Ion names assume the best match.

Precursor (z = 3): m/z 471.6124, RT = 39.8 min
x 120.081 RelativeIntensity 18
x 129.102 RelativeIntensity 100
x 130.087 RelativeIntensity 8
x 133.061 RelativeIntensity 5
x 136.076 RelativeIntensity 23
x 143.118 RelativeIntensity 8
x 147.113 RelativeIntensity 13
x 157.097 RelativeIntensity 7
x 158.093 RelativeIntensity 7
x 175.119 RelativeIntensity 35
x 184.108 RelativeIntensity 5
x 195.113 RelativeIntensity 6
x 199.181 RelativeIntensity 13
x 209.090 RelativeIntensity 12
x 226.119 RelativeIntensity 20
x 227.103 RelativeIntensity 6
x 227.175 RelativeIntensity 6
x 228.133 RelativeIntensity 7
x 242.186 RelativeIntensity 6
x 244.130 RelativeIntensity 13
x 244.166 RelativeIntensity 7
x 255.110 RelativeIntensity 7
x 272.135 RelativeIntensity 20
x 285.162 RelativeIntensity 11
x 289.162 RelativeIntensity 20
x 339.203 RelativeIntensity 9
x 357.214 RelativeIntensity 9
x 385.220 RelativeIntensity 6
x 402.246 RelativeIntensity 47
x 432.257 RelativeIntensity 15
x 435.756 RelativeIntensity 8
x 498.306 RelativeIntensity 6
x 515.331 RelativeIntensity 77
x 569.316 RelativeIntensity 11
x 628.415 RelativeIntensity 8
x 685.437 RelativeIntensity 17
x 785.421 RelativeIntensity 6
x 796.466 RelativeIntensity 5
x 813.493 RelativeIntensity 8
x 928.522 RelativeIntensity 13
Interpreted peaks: [(175.119, "y1+"), (289.162, "y2+"), (402.246, "y3+"), (515.331, "y4+"), (628.415, "y5+"), (685.437, "y6+"), (813.493, "y7+"), (928.522, "y8+"), (244.130, "b2+"), (357.214, "b3+"), (785.421, "b7+"), (158.093, "y1-NH3+"), (272.135, "y2-NH3+"), (385.220, "y3-NH3+"), (498.306, "y4-NH3+"), (796.466, "y7-NH3+"), (226.119, "b2-H2O+"), (227.103, "b2-NH3+"), (339.203, "b3-H2O+"), (199.181, "internal-IL-CO"), (227.175, "internal-IL"), (228.133, "internal-IN"), (242.186, "internal-KL")]
Match: DKLKDQGILINR (prob. 98%)
Formula: C61H109N19O19
Precursor error: +0.5 ppm
Explained intensity: 58%
Backbone bonds with an ion: 10 of 11
Source protein: Uncharacterized protein (TDE_1478, Q73MN0)
Position in protein: 87-98
Protein's organism: Treponema denticola
Stretches of unproven order: D1-K2

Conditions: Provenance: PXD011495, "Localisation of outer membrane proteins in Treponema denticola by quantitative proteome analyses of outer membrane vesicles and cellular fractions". Organism of origin: Treponema denticola ATCC 35405. Conditions of this sample: strain: ATCC 35405. The sample was digested using trypsin. Recorded with HCD fragmentation (instrument: Q Exactive).